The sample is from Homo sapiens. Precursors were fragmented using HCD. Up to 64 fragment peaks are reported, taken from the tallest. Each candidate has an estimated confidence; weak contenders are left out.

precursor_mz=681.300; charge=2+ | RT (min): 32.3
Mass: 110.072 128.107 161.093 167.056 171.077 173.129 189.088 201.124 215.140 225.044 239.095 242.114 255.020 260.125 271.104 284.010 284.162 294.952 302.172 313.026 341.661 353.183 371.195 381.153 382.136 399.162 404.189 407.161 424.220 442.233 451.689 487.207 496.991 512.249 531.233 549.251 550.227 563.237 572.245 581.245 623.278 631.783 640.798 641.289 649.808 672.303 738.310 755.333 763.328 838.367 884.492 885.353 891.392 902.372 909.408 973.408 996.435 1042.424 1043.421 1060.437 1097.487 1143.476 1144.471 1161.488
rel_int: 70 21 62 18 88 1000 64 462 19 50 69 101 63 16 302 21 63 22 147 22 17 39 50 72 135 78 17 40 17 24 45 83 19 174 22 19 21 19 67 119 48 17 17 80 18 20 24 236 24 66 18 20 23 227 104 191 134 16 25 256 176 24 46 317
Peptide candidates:
- SITSAM(ox)NELQHD (prob. 90%)
Modifications: oxidation on M6 | Molecular formula: C54H88N16O23S | Calculated monoisotopic mass: 1360.5929 Da | Explained intensity: 90% | From protein: Tryptophan 5-hydroxylase 1 (TPH1, P17752) | Observed mass: 1360.585 Da | Residues whose order the peaks leave open: S1-I2, H11-D12
Peak assignments: y2 = 271.104 | y3 = 399.162 | y4 = 512.249 | y5 = 641.289 | y6 = 755.333 | y7 = 902.372 | y7^2 = 451.689 | y8 = 973.408 | y8^2 = 487.207 | y9 = 1060.437 | y10 = 1161.488 | y10^2 = 581.245 | b2 = 201.124 | b3 = 302.172 | y3-18 = 381.153 | y3-17 = 382.136 | y5-18 = 623.278 | y6-17 = 738.310 | y7-64 = 838.367 | y8-64 = 909.408 | y9-64 = 996.435 | y9-18 = 1042.424 | y9-17 = 1043.421 | y10-64 = 1097.487 | y10-18 = 1143.476 | y10-17 = 1144.471 | y10-64^2 = 549.251 | y10-18^2 = 572.245 | b3-18 = 284.162 | b4-18 = 371.195 | b5-18 = 442.233 | a2 = 173.129 | precursor-18^2 = 672.303 | int. TS-28 = 161.093 | int. TS-18 = 171.077 | int. TS = 189.088 | int. IT = 215.140 | int. TSA-18 = 242.114 | int. TSA = 260.125 | int. TSAM(ox) = 407.161 | imm H = 110.072